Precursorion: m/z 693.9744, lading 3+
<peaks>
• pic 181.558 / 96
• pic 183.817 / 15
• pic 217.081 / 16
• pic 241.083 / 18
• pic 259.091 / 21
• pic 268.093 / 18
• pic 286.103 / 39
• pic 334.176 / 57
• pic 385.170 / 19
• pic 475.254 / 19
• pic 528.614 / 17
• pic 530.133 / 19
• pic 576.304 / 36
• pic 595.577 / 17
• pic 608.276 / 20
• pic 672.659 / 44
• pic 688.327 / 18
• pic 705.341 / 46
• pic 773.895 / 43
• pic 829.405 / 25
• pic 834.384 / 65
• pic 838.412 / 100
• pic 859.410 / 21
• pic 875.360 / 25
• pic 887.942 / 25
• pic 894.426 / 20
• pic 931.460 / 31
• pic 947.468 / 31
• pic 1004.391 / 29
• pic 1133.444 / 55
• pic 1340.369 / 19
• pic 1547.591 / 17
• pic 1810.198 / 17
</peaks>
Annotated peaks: 475.254 [y4]; 576.304 [y5 +T]; 705.341 [y6 +E]; 834.384 [y7 +E]; 947.468 [y8 +L]; 875.360 [b7]; 1004.391 [b8 +E]; 1133.444 [b9 +E]
What it could be:
#1 KTEEEEEEELEETAQEK (confidence 90%)
Modified residues: none
Elemental formula: C84H134N20O41
Theoretical neutral mass: 2078.9015 Da
Precursor mass error: -0.1 ppm
Explained intensity: 29%
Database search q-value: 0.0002
Precursor neutral mass: 2078.901 Da

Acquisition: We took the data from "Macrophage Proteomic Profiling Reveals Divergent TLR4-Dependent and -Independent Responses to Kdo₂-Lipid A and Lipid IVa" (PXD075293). Biological source: Mus musculus. Sample conditions: strain: immortalized bone-marrow-derived macrophages (iBMDM); material: cells; genotype: AOAH knockout; treatment: Pam3CSK4 priming then transfected Kdo2-lipid A (double stimulation); time: 6 h priming then 24 h transfection. Proteins were proteolysed with trypsin. Note that the data were acquired on LTQ Orbitrap Elite with HCD fragmentation.